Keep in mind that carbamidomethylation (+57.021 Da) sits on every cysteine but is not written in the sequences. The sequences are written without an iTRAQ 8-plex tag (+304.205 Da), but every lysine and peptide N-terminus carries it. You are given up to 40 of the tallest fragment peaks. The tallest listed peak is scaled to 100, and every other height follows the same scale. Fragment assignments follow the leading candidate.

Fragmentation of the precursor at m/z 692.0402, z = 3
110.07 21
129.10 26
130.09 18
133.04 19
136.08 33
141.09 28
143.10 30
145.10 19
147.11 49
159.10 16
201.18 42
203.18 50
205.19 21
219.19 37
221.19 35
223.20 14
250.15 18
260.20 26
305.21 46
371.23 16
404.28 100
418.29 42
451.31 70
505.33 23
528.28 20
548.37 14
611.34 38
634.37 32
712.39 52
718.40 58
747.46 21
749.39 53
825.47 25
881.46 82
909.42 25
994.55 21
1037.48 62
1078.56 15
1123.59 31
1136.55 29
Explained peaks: {"y(1)": 451.31, "y(2)": 611.34, "y(3)": 712.39, "y(4)": 825.47, "b(1)": 404.28, "b(2)": 505.33, "b(3)": 634.37, "b(4)": 749.39, "b(5)": 909.42, "b(6)": 1037.48, "b(7)": 1136.55, "imm C(cam)": 133.04}
Best hit: VTEDCQVLLTCK (very strong, 99%)
Formula: C74[13C]14H152N22[15N]2O28S2; Error: -3.5 ppm; Matched intensity: 38%; Measured neutral mass: 2073.099 Da

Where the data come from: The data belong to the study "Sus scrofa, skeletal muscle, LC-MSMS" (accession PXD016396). Organism(s): Sus scrofa domesticus. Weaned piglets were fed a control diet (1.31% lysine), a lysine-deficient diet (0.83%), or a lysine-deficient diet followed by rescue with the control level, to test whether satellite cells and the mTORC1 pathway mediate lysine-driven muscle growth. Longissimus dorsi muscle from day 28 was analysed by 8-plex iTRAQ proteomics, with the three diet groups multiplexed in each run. Experimental condition: run type: fraction series; strain: Duroc x Landrace x Large White crossbred; material: longissimus dorsi skeletal muscle; multiplexed diets: control (1.31% lysine), lysine deficiency (0.83% lysine), lysine rescue, pooled reference; fraction: 12. Proteolysis was carried out with trypsin. Acquired on Orbitrap Fusion with HCD.